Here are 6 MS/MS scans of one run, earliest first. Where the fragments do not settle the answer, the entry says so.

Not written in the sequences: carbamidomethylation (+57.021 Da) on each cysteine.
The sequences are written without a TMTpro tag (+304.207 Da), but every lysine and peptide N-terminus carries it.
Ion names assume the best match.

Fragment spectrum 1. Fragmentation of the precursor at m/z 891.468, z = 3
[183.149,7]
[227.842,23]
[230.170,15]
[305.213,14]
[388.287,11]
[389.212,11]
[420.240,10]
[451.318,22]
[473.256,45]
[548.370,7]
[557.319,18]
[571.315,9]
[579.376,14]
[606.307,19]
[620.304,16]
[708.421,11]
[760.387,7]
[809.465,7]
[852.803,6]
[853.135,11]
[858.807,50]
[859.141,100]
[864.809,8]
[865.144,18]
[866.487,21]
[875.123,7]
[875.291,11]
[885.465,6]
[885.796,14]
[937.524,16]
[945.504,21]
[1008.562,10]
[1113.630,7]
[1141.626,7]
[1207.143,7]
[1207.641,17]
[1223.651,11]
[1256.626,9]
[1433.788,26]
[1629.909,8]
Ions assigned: 451.318 = y1+, 579.376 = y2+, 708.421 = y3+, 809.465 = y4+, 866.487 = y5+, 937.524 = y6+, 1008.562 = y7+, 1223.651 = y10+, 1433.788 = y12+, 1629.909 = y14+, 420.240 = b1+, 620.304 = b8++, 945.504 = b6-H3PO4+, 473.256 = b6-H3PO4++, 1141.626 = b8-H3PO4+, 571.315 = b8-H3PO4++, 858.807 = precursor-H3PO4+++, 885.465 = precursor-H2O+++, 885.796 = precursor-NH3+++, 305.213 = whole tag, 859.141 = precursor-H3PO4+++ iso1
Proposed peptide: N[Deamidated]NS[Phospho]RVSPVPLSGAAAGTEQK, 90%
Neutral mass: 2671.382 Da

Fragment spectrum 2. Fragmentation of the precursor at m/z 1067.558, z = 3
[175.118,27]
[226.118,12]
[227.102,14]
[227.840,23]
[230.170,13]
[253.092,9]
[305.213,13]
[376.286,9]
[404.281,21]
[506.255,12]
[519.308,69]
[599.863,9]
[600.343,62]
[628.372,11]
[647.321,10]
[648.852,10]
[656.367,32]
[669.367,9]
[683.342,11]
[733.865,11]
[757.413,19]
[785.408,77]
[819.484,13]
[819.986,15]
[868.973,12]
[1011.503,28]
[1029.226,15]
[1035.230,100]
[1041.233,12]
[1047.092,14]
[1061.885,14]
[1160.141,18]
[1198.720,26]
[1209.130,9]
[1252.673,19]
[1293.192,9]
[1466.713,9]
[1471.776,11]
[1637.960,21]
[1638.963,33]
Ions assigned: 175.118 = y1+, 600.343 = y5+, 648.852 = y8++, 404.281 = b1+, 519.308 = b2+, 656.367 = b3+, 785.408 = b4+, 1011.503 = b6+, 506.255 = b6++, 647.321 = b10++, 669.367 = y6-H3PO4+, 1198.720 = y8-H3PO4+, 599.863 = y8-H3PO4++, 1637.960 = y13-H3PO4+, 819.484 = y13-H3PO4++, 376.286 = a1+, 628.372 = a3+, 757.413 = a4+, 1061.885 = precursor-NH3+++, 226.118 = int PAG, 227.102 = int EP, 253.092 = int N[Deamidated]H, 305.213 = whole tag, 819.986 = y13-H3PO4++ iso1, 1638.963 = y13-H3PO4+ iso1
Proposed peptide: VN[Deamidated]HEPEPAGGATPGATLPKS[Phospho]PSQLR, 90%
Neutral mass: 3199.652 Da

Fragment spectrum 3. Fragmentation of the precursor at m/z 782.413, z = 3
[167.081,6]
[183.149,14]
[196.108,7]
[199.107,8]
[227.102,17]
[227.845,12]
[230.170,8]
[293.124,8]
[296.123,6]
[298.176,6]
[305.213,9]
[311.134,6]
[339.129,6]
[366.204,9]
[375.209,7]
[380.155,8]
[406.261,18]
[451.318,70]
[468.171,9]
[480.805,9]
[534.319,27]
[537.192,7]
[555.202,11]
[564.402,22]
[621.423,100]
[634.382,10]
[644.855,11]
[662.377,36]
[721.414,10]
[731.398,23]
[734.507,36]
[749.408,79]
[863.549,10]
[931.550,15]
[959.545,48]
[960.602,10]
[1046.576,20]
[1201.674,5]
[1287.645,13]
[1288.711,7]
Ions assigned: 451.318 = y1+, 564.402 = y2+, 621.423 = y3+, 734.507 = y4+, 863.549 = y5+, 960.602 = y6+, 480.805 = y6++, 406.261 = b1+, 534.319 = b2+, 662.377 = b3+, 749.408 = b4+, 959.545 = b6+, 1046.576 = b7+, 1201.674 = y9-H3PO4+, 1288.711 = y10-H3PO4+, 644.855 = y10-H3PO4++, 731.398 = b4-H2O+, 1287.645 = b10-H3PO4+, 634.382 = a3+, 721.414 = a4+, 931.550 = a6+, 199.107 = int PE-CO, 227.102 = int PE, 298.176 = int SPI, 305.213 = whole tag
Proposed peptide: TQQSPISN[Deamidated]GS[Phospho]PELGIK, 90%
Neutral mass: 2344.217 Da

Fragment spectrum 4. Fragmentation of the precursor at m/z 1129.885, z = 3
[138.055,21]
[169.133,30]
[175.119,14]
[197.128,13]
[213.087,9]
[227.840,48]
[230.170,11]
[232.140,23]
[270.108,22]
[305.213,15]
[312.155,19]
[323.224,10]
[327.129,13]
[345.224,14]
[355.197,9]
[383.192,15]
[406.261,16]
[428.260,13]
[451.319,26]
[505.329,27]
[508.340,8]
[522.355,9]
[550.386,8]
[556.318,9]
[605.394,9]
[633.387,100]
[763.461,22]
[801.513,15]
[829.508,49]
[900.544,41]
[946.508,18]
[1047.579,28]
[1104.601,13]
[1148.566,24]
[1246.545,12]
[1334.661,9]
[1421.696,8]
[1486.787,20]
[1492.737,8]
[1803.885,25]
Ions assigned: 175.119 = y1+, 232.140 = y2+, 345.224 = y3+, 406.261 = b1+, 505.329 = b2+, 633.387 = b3+, 829.508 = b5+, 900.544 = b6+, 1047.579 = b7+, 1104.601 = b8+, 1486.787 = b12+, 428.260 = y4-H2O+, 556.318 = y5-H2O+, 946.508 = y8-H2O+, 1148.566 = y10-H2O+, 1334.661 = y12-H2O+, 1421.696 = y13-H3PO4+, 1492.737 = y14-H3PO4+, 1803.885 = y17-H3PO4+, 605.394 = a3+, 801.513 = a5+, 169.133 = int PV-CO, 197.128 = int PV, 213.087 = int PD, 270.108 = int GPD, 312.155 = int PVD, 327.129 = int GPDG, 383.192 = int PDGL, 305.213 = whole tag
Proposed peptide: TVQPVAM[Oxidation]GPDGLPVDAS[Phospho]SVSN[Deamidated]NYIQTLGR, 50%; alternatively TVQPVAM[Oxidation]GPDGLPVDAS[Phospho]SVSNN[Deamidated]YIQTLGR, 35%
Neutral mass: 3386.633 Da

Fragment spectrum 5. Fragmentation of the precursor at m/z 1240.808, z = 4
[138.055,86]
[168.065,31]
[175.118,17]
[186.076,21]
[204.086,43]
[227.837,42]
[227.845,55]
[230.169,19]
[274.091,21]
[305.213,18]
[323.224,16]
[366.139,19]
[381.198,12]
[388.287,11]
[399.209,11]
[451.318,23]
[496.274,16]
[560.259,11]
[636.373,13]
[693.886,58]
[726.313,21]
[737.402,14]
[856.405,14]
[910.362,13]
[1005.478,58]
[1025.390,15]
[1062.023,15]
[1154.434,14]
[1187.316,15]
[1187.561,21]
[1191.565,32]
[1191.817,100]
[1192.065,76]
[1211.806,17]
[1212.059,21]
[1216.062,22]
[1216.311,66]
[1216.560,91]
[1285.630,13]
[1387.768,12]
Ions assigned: 175.118 = y1+, 399.209 = y3+, 1191.817 = y28+++, 636.373 = b8++, 693.886 = b9++, 737.402 = b10++, 1005.478 = b15++, 1062.023 = b16++, 381.198 = y3-H2O+, 726.313 = y6-H3PO4+, 1216.062 = precursor-H3PO4++++, 305.213 = whole tag, 1216.311 = precursor-H3PO4++++ iso1, 1216.560 = precursor-H3PO4++++ iso2
Proposed peptide: RPTLAWLEDSSSCSDIPKLEGDS[Phospho]DDLLEDSDS[Phospho]EEHSR as its M+1 isotope, 30%; alternatively RPTLAWLEDSSSCSDIPKLEGDSDDLLEDS[Phospho]DS[Phospho]EEHSR as its M+1 isotope, 30%; alternatively RPTLAWLEDSSSCSDIPKLEGDSDDLLEDS[Phospho]DSEEHS[Phospho]R as its M+1 isotope, 10%; alternatively RPTLAWLEDSSSCSDIPKLEGDS[Phospho]DDLLEDSDSEEHS[Phospho]R as its M+1 isotope, 10%
Neutral mass: 4959.203 Da (M+1 peak)

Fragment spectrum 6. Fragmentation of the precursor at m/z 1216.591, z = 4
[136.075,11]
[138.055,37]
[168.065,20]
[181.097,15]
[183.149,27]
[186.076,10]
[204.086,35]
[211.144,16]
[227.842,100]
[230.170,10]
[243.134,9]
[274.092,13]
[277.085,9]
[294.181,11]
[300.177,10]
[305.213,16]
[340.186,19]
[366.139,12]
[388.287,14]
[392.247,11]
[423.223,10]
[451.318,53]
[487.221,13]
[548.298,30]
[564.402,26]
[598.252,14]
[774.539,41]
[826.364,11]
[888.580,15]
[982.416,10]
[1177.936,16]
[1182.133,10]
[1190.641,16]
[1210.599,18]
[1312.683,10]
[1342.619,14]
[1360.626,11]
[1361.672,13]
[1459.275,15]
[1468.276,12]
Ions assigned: 451.318 = y1+, 564.402 = y2+, 774.539 = y4+, 888.580 = y5+, 1190.641 = y19++, 392.247 = b1+, 1360.626 = b10+, 1182.133 = y19-NH3++, 548.298 = b3-H3PO4+, 826.364 = b5-H2O+, 1342.619 = b10-H2O+, 340.186 = int PIE, 305.213 = whole tag
Proposed peptide: SSS[Phospho]PTSSLTQPIEMPTLSSS[Phospho]PTEERPTVGPGQQDNPLLK as its M+1 isotope, 20%; alternatively SS[Phospho]SPTSSLTQPIEMPTLSSS[Phospho]PTEERPTVGPGQQDNPLLK as its M+1 isotope, 5%
Neutral mass: 4862.335 Da (M+1 peak)

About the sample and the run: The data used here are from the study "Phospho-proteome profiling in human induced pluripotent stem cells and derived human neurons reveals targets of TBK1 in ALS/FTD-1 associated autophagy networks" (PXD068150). Sampled organism(s): Homo sapiens. Sample details: method: TMTpro 18-plex, Orbitrap HCD MS2. The enzyme used for digestion was trypsin. Fragmentation was carried out by HCD.